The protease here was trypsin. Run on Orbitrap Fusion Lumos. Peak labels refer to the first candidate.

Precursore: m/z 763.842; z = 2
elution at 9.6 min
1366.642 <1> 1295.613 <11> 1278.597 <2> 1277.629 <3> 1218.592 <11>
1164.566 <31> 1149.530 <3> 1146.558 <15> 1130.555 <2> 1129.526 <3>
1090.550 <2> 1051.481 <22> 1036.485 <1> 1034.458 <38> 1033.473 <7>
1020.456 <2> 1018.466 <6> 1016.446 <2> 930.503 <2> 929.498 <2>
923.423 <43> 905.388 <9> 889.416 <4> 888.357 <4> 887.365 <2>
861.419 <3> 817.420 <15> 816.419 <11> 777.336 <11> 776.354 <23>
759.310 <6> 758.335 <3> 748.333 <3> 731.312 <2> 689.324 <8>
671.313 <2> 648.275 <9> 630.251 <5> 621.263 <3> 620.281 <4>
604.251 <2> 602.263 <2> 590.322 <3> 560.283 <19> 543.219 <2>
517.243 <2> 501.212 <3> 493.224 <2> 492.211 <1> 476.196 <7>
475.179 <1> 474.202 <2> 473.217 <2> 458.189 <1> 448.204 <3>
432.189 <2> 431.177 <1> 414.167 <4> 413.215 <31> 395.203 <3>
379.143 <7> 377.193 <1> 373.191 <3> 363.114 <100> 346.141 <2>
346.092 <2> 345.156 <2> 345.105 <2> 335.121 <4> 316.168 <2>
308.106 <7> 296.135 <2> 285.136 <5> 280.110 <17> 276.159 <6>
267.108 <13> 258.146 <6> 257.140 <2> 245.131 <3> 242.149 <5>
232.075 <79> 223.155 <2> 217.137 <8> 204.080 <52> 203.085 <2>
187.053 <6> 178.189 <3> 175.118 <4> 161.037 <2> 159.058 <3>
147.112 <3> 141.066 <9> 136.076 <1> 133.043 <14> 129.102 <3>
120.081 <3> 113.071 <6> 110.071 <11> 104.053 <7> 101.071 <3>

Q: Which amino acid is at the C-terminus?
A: Lysine, symbol K.

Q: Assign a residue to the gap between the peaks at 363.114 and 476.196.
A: The residue matching the gap of 113.082 is leucine or isoleucine (L/I), residue mass 113.084.

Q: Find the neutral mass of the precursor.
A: The calculation (m/z − 1.00728) × 2 returns 1525.669 Da.

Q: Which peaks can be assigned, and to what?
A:
101.071	imm(Q)
104.053	imm(M)
110.071	imm(H)
120.081	imm(F)
129.102	y1-H2O
133.043	a1
147.112	y1
203.085	int. AM
204.080	a2
217.137	int. ML-CO
232.075	b2
242.149	int. LQ
245.131	int. ML
257.140	int. FH-CO
258.146	y2-H2O
267.108	int. HE
285.136	int. FH
316.168	int. AML
335.121	a3
345.105	b3-H2O
363.114	b3
373.191	int. MLQ
395.203	y3-H2O
413.215	y3
448.204	a4
458.189	b4-H2O
476.196	b4
492.211	int. QFSE
517.243	y8-H2O 2+
543.219	int. EFHE
560.283	y4
604.251	b5
671.313	y5-H2O
689.324	y5
776.354	y6
923.423	y7
1033.473	y8-H2O
1034.458	y8-NH3
1051.481	y8
1146.558	y9-H2O
1164.566	y9
1295.613	y10
1366.642	y11

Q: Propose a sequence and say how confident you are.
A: C(cam)AMLQFSEFHEK, confident

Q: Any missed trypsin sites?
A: The peptide contains none.